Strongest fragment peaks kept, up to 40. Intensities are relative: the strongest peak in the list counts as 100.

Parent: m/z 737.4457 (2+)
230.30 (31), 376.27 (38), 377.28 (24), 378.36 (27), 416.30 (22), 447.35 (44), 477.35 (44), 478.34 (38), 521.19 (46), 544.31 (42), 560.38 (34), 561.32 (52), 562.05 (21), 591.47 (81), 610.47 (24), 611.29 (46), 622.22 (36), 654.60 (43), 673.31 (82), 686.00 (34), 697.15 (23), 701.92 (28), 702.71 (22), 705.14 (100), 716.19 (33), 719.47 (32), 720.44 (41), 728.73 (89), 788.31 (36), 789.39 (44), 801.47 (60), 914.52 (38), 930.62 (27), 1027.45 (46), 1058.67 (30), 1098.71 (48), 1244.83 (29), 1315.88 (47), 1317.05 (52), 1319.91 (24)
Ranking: {"[TMT6plex]-WQEQLLAK[TMT6plex]": "99%"}
Modified residues: a TMT 6/10/11-plex tag on the N-terminus and a TMT 6/10/11-plex tag on K8; Formula: C63[13C]8H114N14[15N]2O17; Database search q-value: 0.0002; From protein: Charged multivesicular body protein 6 (PAPYR_4089, A0ABQ8UKF6); Observed mass: 1472.877 Da; Order not fixed by the main ion series: Q4-L5
Annotation:
728.73: precursor-H2O++
673.31: b3
801.47: y5
1098.71: b7
1027.45: b6
447.35: y2
544.31: b2
914.52: b5
376.27: y1
560.38: y3
1058.67: y7
930.62: y6
416.30: b1

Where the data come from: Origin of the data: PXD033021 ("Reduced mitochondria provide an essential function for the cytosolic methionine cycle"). The specimen is from Paratrimastix pyriformis. Recorded for this sample: material: cells; tmt channels: differential centrifugation subcellular fractions (LOPIT). Proteolysis was carried out with trypsin. Mass spectrometer Orbitrap Fusion, fragmentation CID. MS2 resolution: low (0.5 m/z tolerance).